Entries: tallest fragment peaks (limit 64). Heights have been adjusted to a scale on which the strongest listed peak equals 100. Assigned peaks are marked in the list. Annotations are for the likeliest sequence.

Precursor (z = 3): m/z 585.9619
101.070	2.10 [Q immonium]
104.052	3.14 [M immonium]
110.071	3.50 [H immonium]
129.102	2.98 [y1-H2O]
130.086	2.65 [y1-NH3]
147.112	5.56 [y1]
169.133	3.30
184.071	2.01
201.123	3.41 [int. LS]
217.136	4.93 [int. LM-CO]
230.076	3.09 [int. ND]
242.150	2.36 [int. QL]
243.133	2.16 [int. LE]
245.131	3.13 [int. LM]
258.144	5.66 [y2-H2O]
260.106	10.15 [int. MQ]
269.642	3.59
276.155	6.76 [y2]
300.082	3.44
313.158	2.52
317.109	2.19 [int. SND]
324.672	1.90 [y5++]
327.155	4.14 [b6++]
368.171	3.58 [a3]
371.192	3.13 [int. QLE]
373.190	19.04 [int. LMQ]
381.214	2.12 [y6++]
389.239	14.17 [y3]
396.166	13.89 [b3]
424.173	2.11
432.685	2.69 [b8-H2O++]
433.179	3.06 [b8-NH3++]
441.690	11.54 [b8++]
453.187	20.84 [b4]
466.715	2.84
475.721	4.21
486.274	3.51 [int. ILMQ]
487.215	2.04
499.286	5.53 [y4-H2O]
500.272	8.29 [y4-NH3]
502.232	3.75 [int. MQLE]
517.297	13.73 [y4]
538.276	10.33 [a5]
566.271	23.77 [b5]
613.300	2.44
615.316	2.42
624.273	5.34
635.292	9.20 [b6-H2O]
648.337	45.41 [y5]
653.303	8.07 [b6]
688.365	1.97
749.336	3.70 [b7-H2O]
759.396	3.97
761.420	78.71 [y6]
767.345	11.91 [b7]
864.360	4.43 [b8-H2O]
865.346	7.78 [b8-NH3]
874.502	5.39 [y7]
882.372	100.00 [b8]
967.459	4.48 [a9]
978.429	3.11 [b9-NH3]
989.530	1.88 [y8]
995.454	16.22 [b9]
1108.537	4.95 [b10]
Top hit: (pyro)-QFHGLSNDILMQLEK
Estimated probability: 99%
Modifications: cyclisation to pyroglutamate on the N-terminus; Elemental formula: C78H122N20O24S; Theoretical neutral mass: 1754.8662 Da; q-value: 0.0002; Order not shown by the fragments: Q1-H3

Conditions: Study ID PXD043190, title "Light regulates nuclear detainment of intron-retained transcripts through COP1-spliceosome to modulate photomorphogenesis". In terms of species, the sample is from Arabidopsis thaliana. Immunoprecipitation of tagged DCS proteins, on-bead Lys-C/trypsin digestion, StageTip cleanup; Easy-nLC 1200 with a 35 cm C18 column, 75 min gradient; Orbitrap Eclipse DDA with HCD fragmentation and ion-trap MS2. Proteins were cut into peptides with trypsin. The method of fragmentation was HCD.